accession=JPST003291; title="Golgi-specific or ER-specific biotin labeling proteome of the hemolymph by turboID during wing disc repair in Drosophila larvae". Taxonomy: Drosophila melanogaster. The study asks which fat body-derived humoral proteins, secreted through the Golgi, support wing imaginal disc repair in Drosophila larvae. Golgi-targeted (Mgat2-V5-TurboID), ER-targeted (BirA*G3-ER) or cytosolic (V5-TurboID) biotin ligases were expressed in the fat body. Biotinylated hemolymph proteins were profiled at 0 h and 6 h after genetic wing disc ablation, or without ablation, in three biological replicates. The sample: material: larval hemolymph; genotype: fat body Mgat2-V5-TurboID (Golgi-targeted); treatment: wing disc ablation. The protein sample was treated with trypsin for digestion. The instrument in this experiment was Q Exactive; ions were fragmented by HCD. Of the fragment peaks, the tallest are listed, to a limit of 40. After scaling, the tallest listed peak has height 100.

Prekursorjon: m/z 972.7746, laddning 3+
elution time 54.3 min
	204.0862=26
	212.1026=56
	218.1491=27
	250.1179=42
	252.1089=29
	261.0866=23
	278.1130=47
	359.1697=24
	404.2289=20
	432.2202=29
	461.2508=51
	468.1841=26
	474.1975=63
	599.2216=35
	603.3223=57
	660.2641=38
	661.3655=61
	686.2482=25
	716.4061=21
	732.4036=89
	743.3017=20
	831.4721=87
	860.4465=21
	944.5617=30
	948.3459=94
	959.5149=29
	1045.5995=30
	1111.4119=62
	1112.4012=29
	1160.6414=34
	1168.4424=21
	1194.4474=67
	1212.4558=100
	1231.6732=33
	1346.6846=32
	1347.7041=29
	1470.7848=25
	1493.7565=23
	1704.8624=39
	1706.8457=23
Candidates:
- HNSEM[Oxidation]SFDFTPNFDADTLVASLGWAK (0.99)
Precursor error: -1.8 ppm
Bonds covered: 16 of 25
Protein: RE56164p (Npc2g, Q8IGP0)
Observed mass: 2915.302 Da
Assigned peaks: 212.1026 (internal-PN); 218.1491 (y(2)); 252.1089 (b(2)); 359.1697 (internal-PNF); 404.2289 (y(3)); 461.2508 (y(4)); 468.1841 (b(4)); 474.1975 (internal-PNFD); 660.2641 (internal-PNFDAD); 661.3655 (y(6)); 732.4036 (y(7)); 831.4721 (y(8)); 944.5617 (y(9)); 1045.5995 (y(10)); 1111.4119 (b(9)); 1160.6414 (y(11)); 1194.4474 (b(10)-18); 1212.4558 (b(10)); 1231.6732 (y(12)); 1346.6846 (y(13)); 1493.7565 (y(14)); 1704.8624 (y(16))